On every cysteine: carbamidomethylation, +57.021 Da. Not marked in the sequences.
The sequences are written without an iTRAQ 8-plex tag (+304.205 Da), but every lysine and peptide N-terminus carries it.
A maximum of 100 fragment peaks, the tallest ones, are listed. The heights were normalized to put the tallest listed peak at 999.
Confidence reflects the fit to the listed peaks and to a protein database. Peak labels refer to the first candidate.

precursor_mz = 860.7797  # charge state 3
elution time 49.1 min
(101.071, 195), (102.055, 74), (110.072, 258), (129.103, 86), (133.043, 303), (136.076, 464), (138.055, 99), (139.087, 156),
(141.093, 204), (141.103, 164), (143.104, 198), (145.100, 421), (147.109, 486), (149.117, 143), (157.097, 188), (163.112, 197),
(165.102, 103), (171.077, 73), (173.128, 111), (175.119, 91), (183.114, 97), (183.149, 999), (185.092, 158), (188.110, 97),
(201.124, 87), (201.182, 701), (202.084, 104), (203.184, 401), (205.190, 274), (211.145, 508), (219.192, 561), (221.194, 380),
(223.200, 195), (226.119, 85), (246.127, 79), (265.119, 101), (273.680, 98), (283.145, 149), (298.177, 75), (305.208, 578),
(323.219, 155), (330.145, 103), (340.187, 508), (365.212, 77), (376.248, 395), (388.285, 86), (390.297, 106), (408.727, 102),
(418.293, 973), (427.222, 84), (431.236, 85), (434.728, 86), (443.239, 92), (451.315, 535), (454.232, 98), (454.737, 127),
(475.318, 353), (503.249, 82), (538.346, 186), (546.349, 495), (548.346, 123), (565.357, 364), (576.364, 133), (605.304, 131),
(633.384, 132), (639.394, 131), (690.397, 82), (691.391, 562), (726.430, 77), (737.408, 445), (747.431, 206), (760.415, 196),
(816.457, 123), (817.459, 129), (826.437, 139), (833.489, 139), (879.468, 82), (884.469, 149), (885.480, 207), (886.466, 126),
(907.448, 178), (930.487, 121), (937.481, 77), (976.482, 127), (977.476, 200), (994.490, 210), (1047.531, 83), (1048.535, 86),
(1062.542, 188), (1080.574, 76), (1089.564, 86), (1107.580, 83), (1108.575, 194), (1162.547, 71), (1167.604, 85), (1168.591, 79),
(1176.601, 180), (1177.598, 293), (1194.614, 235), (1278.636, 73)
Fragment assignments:
ion	m/z
y1	451.32
y2	565.36
y4	737.41
y5	884.47
y6	1047.53
y7	1176.60
b1	418.29
b2	546.35
b3	633.38
b4	747.43
b5	907.45
b6	994.49
b7	1107.58
b8	1194.61
b6-H2O	976.48
b6-NH3	977.48
b7-H2O	1089.56
b8-NH3	1177.60
a1	390.30
int LSP	298.18
int PIE	340.19
int PIEY	503.25
imm Q	101.07
imm E	102.06
imm C(cam)	133.04
imm Y	136.08
cleaved tag	305.21
y6 isotope	1048.54
Proposed sequence: IQSNCSLSPIEYFGDNK (near certain)
Chemical formula: C99[13C]14H178N28[15N]2O36S | Calculated mass: 2579.3151 Da | Mass error: +0.8 ppm | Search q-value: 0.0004 | From protein: von Willebrand factor A domain-containing protein 5A (VWA5A, A0A452FAR3) | Protein positions: 195-211 | Organism: Capra hircus | Observed mass: 2579.317 Da

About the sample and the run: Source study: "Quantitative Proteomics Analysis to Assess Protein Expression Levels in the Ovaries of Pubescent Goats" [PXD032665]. The sample was sourced from Capra hircus. Sample conditions: strain: Anhui white goat; material: ovary; itraq mix: prepubertal and pubertal ovaries. Enzyme: trypsin. Data were collected on Q Exactive HF.